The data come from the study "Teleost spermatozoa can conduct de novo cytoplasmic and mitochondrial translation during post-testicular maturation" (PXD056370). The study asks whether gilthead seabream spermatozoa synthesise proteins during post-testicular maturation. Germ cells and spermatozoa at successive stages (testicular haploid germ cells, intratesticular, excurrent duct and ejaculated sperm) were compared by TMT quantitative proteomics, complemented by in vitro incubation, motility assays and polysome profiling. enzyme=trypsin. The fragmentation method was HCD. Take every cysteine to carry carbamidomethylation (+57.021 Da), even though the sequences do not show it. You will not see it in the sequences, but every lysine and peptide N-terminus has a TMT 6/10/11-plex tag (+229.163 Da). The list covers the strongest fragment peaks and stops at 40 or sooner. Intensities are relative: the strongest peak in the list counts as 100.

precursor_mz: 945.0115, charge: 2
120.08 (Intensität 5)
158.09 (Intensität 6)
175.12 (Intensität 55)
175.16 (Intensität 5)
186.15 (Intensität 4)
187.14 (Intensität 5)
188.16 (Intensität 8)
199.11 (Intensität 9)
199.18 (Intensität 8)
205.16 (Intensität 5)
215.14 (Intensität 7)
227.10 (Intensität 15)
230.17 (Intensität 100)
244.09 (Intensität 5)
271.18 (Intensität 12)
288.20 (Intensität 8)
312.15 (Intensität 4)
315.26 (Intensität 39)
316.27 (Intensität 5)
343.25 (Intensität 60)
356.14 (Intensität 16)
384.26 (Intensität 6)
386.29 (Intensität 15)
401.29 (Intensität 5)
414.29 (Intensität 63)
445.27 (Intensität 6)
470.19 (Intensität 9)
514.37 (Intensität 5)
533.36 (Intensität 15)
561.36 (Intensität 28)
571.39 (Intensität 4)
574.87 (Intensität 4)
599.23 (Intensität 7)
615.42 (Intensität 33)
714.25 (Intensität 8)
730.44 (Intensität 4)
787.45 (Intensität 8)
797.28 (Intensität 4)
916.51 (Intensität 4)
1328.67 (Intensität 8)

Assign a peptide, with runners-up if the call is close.
LAFPEENEDTLLLR, firm

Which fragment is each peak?
175.12 → y1 +R
288.20 → y2 +L
401.29 → y3 +L
514.37 → y4 +L
615.42 → y5 +T
730.44 → y6 +D
1328.67 → y11
343.25 → b1 +L
414.29 → b2 +A
561.36 → b3 +F
787.45 → b5 +PE
158.09 → y1-NH3
271.18 → y2-NH3
384.26 → y3-NH3
315.26 → a1
386.29 → a2
533.36 → a3
187.14 → TL-CO internal
199.11 → PE-CO internal
215.14 → TL internal
227.10 → PE internal
244.09 → EN internal
356.14 → PEE internal
470.19 → PEEN internal
599.23 → PEENE internal
714.25 → PEENED internal
120.08 → immonium F
230.17 → tag ion
316.27 → a1 isotope

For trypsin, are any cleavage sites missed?
It has none.